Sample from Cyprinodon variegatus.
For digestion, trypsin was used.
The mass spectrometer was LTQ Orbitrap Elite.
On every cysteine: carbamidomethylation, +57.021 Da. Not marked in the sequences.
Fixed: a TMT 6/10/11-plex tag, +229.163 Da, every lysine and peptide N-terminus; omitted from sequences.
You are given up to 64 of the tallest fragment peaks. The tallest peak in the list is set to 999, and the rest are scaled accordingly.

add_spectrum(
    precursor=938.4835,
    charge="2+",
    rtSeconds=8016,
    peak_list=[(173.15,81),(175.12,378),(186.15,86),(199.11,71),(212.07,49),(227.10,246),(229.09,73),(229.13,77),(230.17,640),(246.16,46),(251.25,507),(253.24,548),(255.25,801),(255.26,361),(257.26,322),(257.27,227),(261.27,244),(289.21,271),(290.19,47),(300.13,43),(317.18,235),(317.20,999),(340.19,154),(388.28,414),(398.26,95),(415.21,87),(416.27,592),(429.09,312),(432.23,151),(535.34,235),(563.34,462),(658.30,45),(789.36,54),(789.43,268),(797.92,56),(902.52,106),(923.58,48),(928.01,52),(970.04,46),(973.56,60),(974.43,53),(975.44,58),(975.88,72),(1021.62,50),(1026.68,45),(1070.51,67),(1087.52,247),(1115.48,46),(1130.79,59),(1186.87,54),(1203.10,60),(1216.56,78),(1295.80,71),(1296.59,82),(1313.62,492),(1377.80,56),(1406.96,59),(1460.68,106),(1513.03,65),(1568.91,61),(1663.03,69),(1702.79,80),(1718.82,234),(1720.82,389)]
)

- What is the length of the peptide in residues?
  The peptide has 14 residues.

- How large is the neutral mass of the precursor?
  Neutral mass: 1874.952 Da; formula: (m/z − 1.00728) × 2.

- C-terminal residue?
  The residue is arginine (R).

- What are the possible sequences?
  SVFPELANNNEWAR
P(correct): 99%

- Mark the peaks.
  175.12 [y1] | 199.11 [int. PE-CO] | 227.10 [int. PE] | 229.09 [int. NN] | 229.13 [y2-NH3] | 230.17 [intact tag] | 246.16 [y2] | 289.21 [a1] | 300.13 [int. ANN] | 317.20 [b1] | 340.19 [int. PEL] | 388.28 [a2] | 398.26 [b2-H2O] | 415.21 [y3-NH3] | 416.27 [b2] | 432.23 [y3] | 535.34 [a3] | 563.34 [b3] | 658.30 [y5-NH3] | 789.36 [y6] | 789.43 [b5] | 902.52 [b6] | 973.56 [b7] | 1070.51 [y9-NH3] | 1087.52 [y9] | 1216.56 [y10] | 1296.59 [y11-NH3] | 1313.62 [y11] | 1460.68 [y12]

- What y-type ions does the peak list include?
  y1, y2, y3, y6, y9, y10, y11 and y12.